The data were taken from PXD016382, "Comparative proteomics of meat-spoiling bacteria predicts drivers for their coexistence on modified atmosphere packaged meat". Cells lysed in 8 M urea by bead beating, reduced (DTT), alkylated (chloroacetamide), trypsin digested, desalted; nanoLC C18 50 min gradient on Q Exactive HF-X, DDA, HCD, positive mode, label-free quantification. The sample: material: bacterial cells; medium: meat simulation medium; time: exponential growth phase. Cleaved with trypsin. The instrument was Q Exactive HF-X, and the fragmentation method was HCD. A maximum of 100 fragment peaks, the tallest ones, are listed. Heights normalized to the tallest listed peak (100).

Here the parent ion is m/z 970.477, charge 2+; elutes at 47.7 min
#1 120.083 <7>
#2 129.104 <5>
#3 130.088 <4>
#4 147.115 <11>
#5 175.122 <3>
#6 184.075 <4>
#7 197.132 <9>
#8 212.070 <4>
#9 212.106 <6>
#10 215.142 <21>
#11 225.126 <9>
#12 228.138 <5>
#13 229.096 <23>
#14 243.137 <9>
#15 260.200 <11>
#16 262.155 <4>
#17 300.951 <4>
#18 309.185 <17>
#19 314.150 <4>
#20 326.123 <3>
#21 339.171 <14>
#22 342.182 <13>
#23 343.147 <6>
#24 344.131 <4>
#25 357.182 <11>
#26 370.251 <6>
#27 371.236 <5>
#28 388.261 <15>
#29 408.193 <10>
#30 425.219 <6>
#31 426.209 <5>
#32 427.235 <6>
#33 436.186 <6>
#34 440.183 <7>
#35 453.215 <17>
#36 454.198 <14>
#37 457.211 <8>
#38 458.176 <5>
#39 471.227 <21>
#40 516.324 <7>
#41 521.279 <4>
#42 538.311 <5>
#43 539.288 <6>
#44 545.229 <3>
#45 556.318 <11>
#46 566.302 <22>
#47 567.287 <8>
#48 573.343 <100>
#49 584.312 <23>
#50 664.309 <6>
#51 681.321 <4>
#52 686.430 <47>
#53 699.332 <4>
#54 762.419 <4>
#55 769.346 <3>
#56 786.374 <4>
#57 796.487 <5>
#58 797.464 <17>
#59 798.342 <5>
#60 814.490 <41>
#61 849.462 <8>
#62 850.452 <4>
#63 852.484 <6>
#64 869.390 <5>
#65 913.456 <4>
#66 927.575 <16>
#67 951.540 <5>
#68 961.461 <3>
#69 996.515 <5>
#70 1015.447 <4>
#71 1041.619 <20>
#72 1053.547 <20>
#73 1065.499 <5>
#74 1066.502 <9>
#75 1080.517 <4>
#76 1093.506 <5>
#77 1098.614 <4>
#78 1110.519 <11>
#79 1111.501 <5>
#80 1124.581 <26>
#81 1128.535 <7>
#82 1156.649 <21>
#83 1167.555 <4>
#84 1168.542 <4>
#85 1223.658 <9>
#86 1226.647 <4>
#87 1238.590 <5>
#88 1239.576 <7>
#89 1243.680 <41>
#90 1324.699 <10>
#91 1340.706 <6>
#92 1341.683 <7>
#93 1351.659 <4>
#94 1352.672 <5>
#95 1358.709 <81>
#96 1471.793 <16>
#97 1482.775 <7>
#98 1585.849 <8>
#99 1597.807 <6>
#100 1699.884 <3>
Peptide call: NPMDGTTVAGFSANTTISR 0.90
PTMs: none | Bonds covered: 13 of 18 | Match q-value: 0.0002 | Protein's organism: Brochothrix thermosphacta | Neutral mass: 1938.939 Da | Residues the ladder does not order: G5-T6, A13-I17
Assignments: 120.083 imm(F), 175.122 y1, 212.106 b2, 262.155 y2, 326.123 b3-NH3, 343.147 b3, 458.176 b4, 762.419 y7, 798.342 b8-H2O, 849.462 y8, 869.390 b9-H2O, 913.456 y18^2+, 961.461 precursor-H2O^2+, 996.515 y9, 1053.547 y10, 1124.581 y11, 1223.658 y12, 1324.699 y13, 1482.775 y15, 1597.807 y16